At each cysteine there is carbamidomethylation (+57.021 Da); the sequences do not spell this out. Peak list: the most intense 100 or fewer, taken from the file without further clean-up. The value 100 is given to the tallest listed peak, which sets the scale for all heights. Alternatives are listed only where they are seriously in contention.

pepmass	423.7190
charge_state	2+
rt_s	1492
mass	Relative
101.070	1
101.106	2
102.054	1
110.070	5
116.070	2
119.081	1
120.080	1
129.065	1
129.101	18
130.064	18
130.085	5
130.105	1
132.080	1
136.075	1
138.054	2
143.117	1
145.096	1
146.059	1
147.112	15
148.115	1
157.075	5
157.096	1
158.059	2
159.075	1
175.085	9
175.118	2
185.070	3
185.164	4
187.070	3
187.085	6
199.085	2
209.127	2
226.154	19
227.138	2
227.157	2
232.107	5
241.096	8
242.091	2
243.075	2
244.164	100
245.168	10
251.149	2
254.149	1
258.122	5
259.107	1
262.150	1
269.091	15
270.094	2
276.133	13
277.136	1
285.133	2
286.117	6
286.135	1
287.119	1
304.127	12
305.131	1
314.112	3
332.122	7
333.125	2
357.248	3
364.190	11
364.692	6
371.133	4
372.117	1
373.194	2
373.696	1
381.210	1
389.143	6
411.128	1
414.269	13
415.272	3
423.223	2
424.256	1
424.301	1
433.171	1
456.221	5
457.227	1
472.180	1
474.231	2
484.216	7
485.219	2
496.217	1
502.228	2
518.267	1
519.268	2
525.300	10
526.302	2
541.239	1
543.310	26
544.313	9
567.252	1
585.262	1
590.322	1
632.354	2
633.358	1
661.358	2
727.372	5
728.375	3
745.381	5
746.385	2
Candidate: TW(+15.99)EGLPK (0.90)
Calculated monoisotopic mass: 845.4283 Da
Mass error: -5.7 ppm
Matched intensity: 68%
Bond coverage: 6 of 6
Organism: Flavobacterium johnsoniae
Order not shown by the fragments: none
Ions assigned: [(147.11, "y1"), (244.16, "y2"), (357.25, "y3"), (414.27, "y4"), (543.31, "y5"), (745.38, "y6"), (373.19, "y6²⁺"), (304.13, "b2"), (433.17, "b3"), (129.10, "y1-H2O"), (130.09, "y1-NH3"), (226.15, "y2-H2O"), (227.14, "y2-NH3"), (525.30, "y5-H2O"), (727.37, "y6-H2O"), (364.19, "y6-H2O²⁺"), (286.12, "b2-H2O"), (472.18, "b4-H2O"), (585.26, "b5-H2O"), (276.13, "a2"), (159.08, "EG-CO internal"), (187.07, "EG internal"), (314.11, "W(+15.99)E-H2O internal"), (332.12, "W(+15.99)E internal"), (371.13, "W(+15.99)EG-H2O internal"), (389.14, "W(+15.99)EG internal"), (502.23, "W(+15.99)EGL internal"), (101.11, "immonium K"), (102.05, "immonium E"), (130.11, "y1-H2O iso1"), (148.12, "y1 iso1"), (227.16, "y2-H2O iso1"), (245.17, "y2 iso1"), (277.14, "a2 iso1"), (287.12, "b2-H2O iso1"), (305.13, "b2 iso1"), (333.13, "W(+15.99)E internal iso1"), (364.69, "y6-H2O²⁺ iso1"), (373.70, "y6²⁺ iso1"), (415.27, "y4 iso1"), (526.30, "y5-H2O iso1"), (544.31, "y5 iso1"), (728.38, "y6-H2O iso1"), (746.39, "y6 iso1")]

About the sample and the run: Sample organism: Flavobacterium johnsoniae UW101. Experimental condition: strain: UW101; material: soluble fraction; extract: SDS-PAGE gel bands, trypsin digest. Enzyme used for proteolysis: trypsin. The instrument was Orbitrap Fusion Lumos.